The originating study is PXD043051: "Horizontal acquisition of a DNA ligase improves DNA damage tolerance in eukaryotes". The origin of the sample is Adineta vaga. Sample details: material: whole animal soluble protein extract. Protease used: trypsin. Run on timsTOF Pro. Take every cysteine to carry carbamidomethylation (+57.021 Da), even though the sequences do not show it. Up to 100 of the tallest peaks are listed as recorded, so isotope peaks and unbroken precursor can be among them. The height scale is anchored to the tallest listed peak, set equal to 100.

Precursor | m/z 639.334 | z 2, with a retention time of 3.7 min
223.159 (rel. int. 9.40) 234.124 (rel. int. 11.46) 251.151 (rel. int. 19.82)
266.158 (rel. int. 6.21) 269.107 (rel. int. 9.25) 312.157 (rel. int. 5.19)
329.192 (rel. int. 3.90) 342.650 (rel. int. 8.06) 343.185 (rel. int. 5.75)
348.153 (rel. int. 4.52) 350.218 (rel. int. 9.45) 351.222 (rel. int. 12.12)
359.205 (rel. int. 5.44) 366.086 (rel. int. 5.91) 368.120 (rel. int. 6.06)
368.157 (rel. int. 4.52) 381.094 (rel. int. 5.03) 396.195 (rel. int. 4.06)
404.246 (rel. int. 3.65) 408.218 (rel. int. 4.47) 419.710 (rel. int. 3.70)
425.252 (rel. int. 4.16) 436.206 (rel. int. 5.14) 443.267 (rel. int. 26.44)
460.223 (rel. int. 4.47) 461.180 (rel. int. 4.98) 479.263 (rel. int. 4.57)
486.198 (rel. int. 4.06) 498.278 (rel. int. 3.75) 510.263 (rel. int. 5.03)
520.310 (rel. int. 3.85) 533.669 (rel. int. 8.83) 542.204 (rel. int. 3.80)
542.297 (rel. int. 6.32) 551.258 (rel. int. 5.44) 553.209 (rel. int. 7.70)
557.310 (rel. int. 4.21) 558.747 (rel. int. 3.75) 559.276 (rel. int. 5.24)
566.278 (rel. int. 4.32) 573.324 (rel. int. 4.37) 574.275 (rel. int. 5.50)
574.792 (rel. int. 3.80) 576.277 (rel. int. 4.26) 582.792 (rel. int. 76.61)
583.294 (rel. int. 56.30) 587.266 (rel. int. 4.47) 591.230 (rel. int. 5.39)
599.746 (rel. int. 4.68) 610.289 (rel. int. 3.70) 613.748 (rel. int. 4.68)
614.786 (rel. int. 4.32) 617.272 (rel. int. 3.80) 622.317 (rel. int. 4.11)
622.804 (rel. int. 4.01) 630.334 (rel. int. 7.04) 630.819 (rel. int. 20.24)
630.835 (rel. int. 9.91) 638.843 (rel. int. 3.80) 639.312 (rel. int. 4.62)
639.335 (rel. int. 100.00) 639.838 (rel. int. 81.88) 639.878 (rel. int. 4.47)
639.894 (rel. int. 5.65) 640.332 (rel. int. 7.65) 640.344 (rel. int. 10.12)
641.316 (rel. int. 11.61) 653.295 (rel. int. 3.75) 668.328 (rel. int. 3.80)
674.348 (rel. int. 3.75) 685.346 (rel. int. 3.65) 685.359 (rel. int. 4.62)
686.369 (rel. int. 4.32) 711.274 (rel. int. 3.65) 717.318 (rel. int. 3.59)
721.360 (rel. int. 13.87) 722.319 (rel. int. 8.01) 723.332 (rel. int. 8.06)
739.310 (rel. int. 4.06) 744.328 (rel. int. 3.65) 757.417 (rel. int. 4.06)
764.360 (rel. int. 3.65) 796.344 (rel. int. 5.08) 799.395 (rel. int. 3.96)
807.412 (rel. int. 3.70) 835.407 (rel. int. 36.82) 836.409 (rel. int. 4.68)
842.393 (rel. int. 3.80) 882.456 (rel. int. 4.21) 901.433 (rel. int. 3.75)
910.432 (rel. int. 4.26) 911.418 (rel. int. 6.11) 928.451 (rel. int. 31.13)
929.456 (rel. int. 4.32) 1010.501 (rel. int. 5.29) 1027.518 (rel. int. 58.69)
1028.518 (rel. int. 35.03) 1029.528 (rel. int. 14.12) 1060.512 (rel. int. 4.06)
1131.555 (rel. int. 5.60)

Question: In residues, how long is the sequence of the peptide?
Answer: Length: 11 residues.

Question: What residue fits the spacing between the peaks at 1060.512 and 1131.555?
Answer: The two peaks differ by 71.043; this matches alanine (A), residue mass 71.037.

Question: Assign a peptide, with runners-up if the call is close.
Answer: IHVENQNPQAK, probability 99%

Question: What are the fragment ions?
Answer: 443.27 is y4; 557.31 is y5; 685.36 is y6; 343.19 is y6++; 799.40 is y7; 928.45 is y8; 1027.52 is y9; 582.79 is y10++; 251.15 is b2; 350.22 is b3; 479.26 is b4; 721.36 is b6; 835.41 is b7; 1060.51 is b9; 1131.56 is b10; 566.28 is b10++; 425.25 is y4-H2O; 668.33 is y6-NH3; 910.43 is y8-H2O; 911.42 is y8-NH3; 1010.50 is y9-NH3; 574.28 is y10-NH3++; 576.28 is b5-NH3; 223.16 is a2; 807.41 is a7; 630.33 is p-H2O++; 630.82 is p-NH3++; 639.34 is p++; 486.20 is int. ENQN; 583.29 is y10++ isotope; 630.84 is p-H2O++ isotope; 639.84 is p++ isotope; 836.41 is b7 isotope; 929.46 is y8 isotope; 1028.52 is y9 isotope; 1029.53 is y9 2nd isotope

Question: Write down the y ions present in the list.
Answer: y4, y5, y6, y7, y8, y9 and y10.

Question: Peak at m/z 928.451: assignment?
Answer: The peak at m/z 928.451 is y8: the last 8 residues (ENQNPQAK), charge 1+.

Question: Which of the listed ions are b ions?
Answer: b2, b3, b4, b6, b7, b9 and b10.